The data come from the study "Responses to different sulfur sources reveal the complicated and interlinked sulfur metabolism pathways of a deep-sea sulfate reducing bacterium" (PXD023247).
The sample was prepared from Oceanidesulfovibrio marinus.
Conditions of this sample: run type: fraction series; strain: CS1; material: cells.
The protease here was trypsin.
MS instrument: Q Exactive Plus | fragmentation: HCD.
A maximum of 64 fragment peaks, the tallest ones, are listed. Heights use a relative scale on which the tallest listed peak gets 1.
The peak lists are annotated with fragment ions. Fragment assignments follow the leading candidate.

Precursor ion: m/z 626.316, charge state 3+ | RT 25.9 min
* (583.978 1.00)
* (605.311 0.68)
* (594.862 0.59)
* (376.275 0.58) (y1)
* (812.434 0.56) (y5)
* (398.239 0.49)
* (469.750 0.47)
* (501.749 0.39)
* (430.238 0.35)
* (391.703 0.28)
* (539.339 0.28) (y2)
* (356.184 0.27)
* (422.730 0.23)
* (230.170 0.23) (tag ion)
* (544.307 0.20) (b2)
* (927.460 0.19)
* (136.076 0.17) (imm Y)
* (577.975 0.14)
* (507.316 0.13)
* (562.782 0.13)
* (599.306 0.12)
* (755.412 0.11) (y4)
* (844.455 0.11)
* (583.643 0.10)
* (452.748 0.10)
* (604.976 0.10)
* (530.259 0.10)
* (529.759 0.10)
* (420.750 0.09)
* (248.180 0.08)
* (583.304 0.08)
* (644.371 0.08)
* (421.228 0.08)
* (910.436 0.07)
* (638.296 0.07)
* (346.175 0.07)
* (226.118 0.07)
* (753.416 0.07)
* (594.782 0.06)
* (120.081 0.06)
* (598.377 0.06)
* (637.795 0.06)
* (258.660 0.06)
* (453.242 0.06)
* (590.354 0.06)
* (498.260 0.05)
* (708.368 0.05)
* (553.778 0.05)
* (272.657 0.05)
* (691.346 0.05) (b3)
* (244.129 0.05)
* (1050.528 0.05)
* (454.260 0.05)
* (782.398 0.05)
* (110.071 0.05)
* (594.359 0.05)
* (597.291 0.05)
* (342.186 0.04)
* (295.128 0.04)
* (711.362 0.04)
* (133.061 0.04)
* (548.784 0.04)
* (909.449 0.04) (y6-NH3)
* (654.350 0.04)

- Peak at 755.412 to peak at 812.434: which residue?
  The residue mass of glycine (G) is 57.021, which matches the gap of 57.022.

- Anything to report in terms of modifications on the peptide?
  Yes, report a TMT 6/10/11-plex tag on the N-terminus, oxidation on M3, oxidation on M4 and a TMT 6/10/11-plex tag on K11.

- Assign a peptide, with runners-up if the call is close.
  (+229.16)-WQM(+15.99)M(+15.99)INGESYK(+229.16) (firm, 99%)
Looks chimeric with: (+229.16)-SHEQAFEYMM(+15.99)K(+229.16) [z=3] - b2 454.260, b3 583.304, y3 654.350, b4 711.362, b5 782.398